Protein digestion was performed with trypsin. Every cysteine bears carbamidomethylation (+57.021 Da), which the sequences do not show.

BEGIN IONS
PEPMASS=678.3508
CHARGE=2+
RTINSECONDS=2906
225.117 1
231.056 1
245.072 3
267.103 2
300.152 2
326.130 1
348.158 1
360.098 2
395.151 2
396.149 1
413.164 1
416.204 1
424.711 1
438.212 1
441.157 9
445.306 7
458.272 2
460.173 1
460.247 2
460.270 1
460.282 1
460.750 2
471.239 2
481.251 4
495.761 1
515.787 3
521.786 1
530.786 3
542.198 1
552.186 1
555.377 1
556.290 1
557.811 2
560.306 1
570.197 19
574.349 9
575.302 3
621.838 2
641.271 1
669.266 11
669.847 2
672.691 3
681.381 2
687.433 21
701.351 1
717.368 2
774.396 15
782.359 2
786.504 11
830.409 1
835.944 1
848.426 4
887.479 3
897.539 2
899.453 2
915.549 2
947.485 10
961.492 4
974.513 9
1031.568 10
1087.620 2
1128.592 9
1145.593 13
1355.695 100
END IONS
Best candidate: (pyro)-QVDDEVLEGLKK
P(correct): 0.99
Calculated mass: 1354.6980 Da
Precursor error: -8.1 ppm
Backbone bonds with an ion: 7 of 11
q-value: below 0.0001
Fragment matches: 445.306 [y4], 574.349 [y5], 687.433 [y6], 786.504 [y7], 915.549 [y8], 458.272 [y8^2+], 515.787 [y9^2+], 1145.593 [y10], 326.130 [b3], 441.157 [b4], 570.197 [b5], 669.266 [b6], 897.539 [y8-H2O], 552.186 [b5-H2O], 413.164 [a4], 641.271 [a6], 1355.695 [parent], 300.152 [LEG internal], 360.098 [DDE internal], 471.239 [EVLE internal]